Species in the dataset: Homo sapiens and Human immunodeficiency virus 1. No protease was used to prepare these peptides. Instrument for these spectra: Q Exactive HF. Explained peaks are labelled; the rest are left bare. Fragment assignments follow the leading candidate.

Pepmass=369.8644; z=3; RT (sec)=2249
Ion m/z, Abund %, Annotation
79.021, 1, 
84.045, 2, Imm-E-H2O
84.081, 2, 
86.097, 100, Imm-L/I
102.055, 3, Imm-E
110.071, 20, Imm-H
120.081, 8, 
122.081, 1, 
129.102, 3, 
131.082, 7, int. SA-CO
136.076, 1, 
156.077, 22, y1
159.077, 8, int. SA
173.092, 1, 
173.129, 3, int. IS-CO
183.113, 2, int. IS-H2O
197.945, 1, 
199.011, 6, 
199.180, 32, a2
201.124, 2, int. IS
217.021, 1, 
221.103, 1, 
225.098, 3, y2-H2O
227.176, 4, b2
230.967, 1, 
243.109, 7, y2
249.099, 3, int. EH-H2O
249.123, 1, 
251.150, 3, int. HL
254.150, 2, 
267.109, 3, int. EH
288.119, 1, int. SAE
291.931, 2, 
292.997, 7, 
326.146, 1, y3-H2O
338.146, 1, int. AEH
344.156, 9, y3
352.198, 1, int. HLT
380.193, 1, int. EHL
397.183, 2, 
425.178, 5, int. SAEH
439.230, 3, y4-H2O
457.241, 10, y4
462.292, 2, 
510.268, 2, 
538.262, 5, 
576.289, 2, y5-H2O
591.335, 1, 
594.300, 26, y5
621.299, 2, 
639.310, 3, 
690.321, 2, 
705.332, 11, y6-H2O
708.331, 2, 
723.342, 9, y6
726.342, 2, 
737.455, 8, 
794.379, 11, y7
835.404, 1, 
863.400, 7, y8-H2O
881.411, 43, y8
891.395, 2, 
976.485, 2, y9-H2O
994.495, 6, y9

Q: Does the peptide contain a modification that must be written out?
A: No.

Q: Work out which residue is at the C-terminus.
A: That is histidine (H).

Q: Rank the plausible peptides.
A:
1) IISAEHLTSH: near certain, 99%

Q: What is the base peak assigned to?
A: m/z 86.097 is due to Imm-L/I, that is, the immonium ion of leucine or isoleucine.